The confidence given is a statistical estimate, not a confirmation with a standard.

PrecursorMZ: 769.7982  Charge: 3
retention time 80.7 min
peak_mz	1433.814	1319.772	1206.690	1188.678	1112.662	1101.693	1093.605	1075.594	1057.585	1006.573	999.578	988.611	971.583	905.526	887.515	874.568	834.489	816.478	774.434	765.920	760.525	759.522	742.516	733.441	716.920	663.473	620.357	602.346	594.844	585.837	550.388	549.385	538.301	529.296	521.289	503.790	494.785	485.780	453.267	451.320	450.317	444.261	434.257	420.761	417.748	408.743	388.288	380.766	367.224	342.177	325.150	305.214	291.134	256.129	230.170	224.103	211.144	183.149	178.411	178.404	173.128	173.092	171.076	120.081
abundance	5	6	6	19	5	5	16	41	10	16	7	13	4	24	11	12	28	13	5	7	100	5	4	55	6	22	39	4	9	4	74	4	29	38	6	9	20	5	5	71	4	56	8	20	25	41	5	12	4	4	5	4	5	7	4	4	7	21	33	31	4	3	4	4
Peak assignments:
* 173.092 = internal TA
* 183.149 = internal PI-CO
* 211.144 = internal PI
* 305.214 = whole tag
* 342.177 = internal LNN
* 380.766 = y4++
* 434.257 = b1
* 451.320 = y1
* 521.289 = b2
* 550.388 = y2
* 602.346 = b3-H2O
* 620.357 = b3
* 663.473 = y3
* 733.441 = b4
* 742.516 = y4-H2O
* 760.525 = y4
* 816.478 = b5-H2O
* 834.489 = b5
* 874.568 = y5
* 887.515 = b6-H2O
* 905.526 = b6
* 971.583 = y6-NH3
* 988.611 = y6
* 1006.573 = b7
* 1075.594 = b8-H2O
* 1093.605 = b8
* 1101.693 = y7
* 1188.678 = b9-H2O
* 1206.690 = b9
* 1319.772 = b10
* 1433.814 = b11
Interpretation: [TMTpro]-ESVLTATSILNNPIVK[TMTpro] (confidence 99%)
Modifications: a TMTpro tag on the N-terminus and a TMTpro tag on K16 | Elemental formula: C91[13C]14H181N21[15N]4O31 | Calculated monoisotopic mass: 2306.3706 Da | Intensity explained: 61% | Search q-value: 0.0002 | Taxon: Homo sapiens

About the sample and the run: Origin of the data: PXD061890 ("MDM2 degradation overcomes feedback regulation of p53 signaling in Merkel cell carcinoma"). Origin (species): Homo sapiens. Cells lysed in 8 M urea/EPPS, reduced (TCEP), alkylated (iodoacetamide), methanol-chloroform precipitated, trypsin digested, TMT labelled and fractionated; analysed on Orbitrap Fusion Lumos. The digestion used trypsin. Instrument and fragmentation method: Orbitrap Fusion Lumos, HCD.